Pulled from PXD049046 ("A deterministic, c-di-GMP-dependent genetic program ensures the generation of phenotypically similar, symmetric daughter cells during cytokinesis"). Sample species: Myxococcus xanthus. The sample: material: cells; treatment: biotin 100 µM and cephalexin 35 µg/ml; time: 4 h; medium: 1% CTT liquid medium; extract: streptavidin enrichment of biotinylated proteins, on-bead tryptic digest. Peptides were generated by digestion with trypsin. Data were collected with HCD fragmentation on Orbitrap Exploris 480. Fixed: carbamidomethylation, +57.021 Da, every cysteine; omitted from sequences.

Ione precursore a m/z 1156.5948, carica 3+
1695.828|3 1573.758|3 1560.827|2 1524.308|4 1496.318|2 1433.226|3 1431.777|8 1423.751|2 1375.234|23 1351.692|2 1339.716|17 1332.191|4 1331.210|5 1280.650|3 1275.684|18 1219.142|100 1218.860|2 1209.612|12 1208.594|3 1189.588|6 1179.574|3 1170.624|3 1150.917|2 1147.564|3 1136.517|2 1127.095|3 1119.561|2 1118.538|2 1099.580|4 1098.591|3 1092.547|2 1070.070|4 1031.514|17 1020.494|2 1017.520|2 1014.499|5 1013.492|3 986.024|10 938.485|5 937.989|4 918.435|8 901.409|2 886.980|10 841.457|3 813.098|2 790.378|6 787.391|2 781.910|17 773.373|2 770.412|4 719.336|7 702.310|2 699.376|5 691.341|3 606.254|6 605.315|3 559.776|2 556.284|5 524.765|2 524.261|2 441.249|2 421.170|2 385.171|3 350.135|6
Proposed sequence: unassigned